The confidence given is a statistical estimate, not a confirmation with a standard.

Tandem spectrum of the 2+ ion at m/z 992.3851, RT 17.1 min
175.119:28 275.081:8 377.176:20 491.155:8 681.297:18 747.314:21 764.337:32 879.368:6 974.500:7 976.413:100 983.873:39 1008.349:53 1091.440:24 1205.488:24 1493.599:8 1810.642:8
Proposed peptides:
- C(+57.02)NTDC(+57.02)KNDPDNC(+57.02)ISDR, 99%
PTMs: carbamidomethylation on C1, carbamidomethylation on C5 and carbamidomethylation on C12
Elemental formula: C73H118N26O33S3
Cleavages seen: 9 of 15
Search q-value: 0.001
Protein: Alpha-galactosidase (100117222, A0A7M7LJT6)
Residues: 41-56
Order taken from the database: C1-N2, T3-D4, C5-K6, N11-I13, S14-D15
What each peak is: y1 (175.119), y3 (377.176), y6 (764.337), y7 (879.368), y8 (976.413), y9 (1091.440), y10 (1205.488), y12 (1493.599), y12++ (747.314), b2 (275.081), b4 (491.155), b8 (1008.349), parent-NH3++ (983.873)

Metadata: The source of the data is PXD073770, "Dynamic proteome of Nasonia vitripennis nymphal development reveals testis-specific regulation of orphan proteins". Taxon: Nasonia vitripennis. The digestion used trypsin. The measurements were made on Q Exactive HF.